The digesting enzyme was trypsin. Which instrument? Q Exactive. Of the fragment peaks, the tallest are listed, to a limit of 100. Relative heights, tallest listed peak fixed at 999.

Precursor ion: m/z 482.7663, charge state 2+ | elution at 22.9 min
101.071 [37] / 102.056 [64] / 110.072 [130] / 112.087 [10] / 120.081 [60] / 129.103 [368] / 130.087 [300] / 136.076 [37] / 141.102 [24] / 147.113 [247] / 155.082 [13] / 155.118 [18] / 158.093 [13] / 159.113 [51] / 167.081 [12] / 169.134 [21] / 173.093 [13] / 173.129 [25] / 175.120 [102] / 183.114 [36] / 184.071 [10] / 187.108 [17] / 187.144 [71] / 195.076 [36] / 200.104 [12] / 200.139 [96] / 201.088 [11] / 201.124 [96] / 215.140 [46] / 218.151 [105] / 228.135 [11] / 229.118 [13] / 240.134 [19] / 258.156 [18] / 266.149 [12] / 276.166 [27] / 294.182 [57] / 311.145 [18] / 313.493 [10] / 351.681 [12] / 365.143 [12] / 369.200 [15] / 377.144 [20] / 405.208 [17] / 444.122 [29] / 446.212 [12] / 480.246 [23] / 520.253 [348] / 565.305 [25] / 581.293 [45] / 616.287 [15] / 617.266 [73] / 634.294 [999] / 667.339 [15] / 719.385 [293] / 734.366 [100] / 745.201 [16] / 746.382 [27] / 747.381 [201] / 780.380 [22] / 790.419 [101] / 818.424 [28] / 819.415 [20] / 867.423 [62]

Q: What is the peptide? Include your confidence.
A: TRFDNIAK, probability 99%

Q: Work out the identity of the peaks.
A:
y1 +K: 147.113
y2 +A: 218.151
b2 +TR: 258.156
b4 +FD: 520.253
b5 +N: 634.294
b6 +I: 747.381
b7 +A: 818.424
y1-H2O: 129.103
y1-NH3: 130.087
y2-H2O: 200.139
y2-NH3: 201.124
b5-H2O: 616.287
b5-NH3: 617.266
a6: 719.385
a7: 790.419
internal NI: 228.135
internal FDN: 377.144
imm(R-NH3): 112.087
imm(F): 120.081

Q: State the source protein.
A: Diaminopropionate ammonia-lyase (HMPREF9195_01607, A0AA87TG86, Treponema medium), residues 151 to 158.

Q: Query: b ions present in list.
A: b2, b4, b5, b6 and b7.

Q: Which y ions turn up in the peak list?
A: y1 and y2.

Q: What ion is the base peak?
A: The signal at m/z 634.294 corresponds to b5, namely the first 5 residues (TRFDN), charge 1+.